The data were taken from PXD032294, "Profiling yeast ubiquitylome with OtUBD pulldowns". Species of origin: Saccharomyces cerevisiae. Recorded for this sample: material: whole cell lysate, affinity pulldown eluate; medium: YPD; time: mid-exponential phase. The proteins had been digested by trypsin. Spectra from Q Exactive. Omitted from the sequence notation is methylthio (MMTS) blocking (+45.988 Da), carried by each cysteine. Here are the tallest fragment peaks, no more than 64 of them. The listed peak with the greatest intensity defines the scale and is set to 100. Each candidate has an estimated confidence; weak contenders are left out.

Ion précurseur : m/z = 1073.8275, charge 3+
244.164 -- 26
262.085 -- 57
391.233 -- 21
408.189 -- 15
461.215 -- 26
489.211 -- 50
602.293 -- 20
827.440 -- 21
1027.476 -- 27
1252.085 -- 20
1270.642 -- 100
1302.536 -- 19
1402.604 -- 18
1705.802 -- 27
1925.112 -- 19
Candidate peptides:
1) NM(+15.99)GGLLDSPDGNDVLSSSSSPTSSAGELHFPK | very likely
Modifications: oxidation on M2 | Formula: C134H211N37O53S | Theoretical neutral mass: 3218.4674 Da | Protein: AP-2 complex subunit mu (APM4, Q99186) | Species: Saccharomyces cerevisiae | Neutral mass: 3218.461 Da | Residues whose order the peaks leave open: N1-M2, G3-L5, S8-D13, V14-L15, P21-A25, G26-H29, P31-K32
Annotation:
244.164 → y2
262.085 → b2
391.233 → y3
461.215 → a5
489.211 → b5
602.293 → b6
827.440 → y7
1252.085 → y25++
1270.642 → y12
1302.536 → b13
1705.802 → y17